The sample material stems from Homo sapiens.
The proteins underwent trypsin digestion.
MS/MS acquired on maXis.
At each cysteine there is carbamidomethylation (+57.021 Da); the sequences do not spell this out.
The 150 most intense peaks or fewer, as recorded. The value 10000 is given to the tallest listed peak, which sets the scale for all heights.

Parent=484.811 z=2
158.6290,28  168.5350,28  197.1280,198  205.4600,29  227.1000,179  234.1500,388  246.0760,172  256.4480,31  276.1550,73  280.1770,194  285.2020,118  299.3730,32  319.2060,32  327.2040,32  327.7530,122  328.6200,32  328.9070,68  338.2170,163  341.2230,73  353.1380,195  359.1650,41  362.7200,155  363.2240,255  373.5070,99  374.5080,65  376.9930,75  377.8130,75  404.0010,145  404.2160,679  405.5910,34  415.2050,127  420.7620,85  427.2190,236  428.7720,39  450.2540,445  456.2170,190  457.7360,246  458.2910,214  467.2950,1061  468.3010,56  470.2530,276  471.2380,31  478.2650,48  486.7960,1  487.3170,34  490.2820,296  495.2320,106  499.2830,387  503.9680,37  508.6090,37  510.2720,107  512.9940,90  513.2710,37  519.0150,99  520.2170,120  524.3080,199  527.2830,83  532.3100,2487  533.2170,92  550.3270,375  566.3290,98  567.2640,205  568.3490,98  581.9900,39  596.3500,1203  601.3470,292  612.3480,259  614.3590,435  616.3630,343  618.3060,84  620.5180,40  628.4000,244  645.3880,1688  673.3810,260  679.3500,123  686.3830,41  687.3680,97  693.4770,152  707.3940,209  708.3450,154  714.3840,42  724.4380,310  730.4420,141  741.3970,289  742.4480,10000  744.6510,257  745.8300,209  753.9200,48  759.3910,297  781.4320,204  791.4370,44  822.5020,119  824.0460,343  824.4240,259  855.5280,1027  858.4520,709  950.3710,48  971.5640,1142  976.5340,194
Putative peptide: LLPLKGAEK (confident)
PTMs: none
Monoisotopic mass: 967.6066 Da
Matched intensity: 54%
Bonds covered: 7 of 8
Protein: Plectin (PLEC, Q15149)
Order taken from the database: G6-A7
Ions assigned:
y7	742.4480
y5	532.3100
y6	645.3880
internal PLKGA	467.2950
y8	855.5280
y4	404.2160
y7-H2O	724.4380
y7-H2O++	362.7200
b7	693.4770
b8	822.5020
y2	276.1550
internal PLKGA isotope	468.3010